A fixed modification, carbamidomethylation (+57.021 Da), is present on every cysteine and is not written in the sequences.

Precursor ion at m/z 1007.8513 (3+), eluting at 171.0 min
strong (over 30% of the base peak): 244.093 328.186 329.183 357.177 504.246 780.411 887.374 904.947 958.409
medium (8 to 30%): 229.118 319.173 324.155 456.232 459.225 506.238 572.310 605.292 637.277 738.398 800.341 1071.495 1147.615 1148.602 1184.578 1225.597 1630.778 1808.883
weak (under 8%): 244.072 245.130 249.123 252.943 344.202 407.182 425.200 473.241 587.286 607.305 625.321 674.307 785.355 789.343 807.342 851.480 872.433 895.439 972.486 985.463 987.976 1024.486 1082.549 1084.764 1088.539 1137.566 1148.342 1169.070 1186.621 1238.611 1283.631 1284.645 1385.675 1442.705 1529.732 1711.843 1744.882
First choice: DLVMLLYETSLLTSGFTLEDPQVHSGR
How sure: 0.99
Modified residues: none
Molecular formula: C134H213N33O44S
Theoretical neutral mass: 3020.5165 Da
Error: +5.2 ppm
Explained intensity: 26%
From protein: Histidine kinase/HSP90-like ATPase domain-containing protein (NEMVEDRAFT_v1g178640, A7RJ66)
Residues: 655-681
Organism: Nematostella vectensis
Residues the ladder does not order: D1-L2, Y7-T9, S10-L11, P21-V23, S25-R27
Identified fragments:
| m/z | ion |
|---|---|
| 319.17 | y3 |
| 456.23 | y4 |
| 780.41 | y7 |
| 895.44 | y8 |
| 1024.49 | y9 |
| 1137.57 | y10 |
| 1238.61 | y11 |
| 1385.68 | y12 |
| 1442.71 | y13 |
| 1529.73 | y14 |
| 1630.78 | y15 |
| 872.43 | y16^2 |
| 972.49 | y18^2 |
| 1169.07 | y21^2 |
| 1225.60 | y22^2 |
| 229.12 | b2 |
| 328.19 | b3 |
| 459.23 | b4 |
| 572.31 | b5 |
| 344.20 | internal-LVM |

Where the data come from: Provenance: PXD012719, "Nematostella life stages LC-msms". The sample derives from Nematostella vectensis. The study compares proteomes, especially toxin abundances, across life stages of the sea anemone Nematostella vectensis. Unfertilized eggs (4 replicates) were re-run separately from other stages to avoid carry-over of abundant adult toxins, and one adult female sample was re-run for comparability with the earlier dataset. Digestion of the proteins employed trypsin. Acquired on Q Exactive with HCD.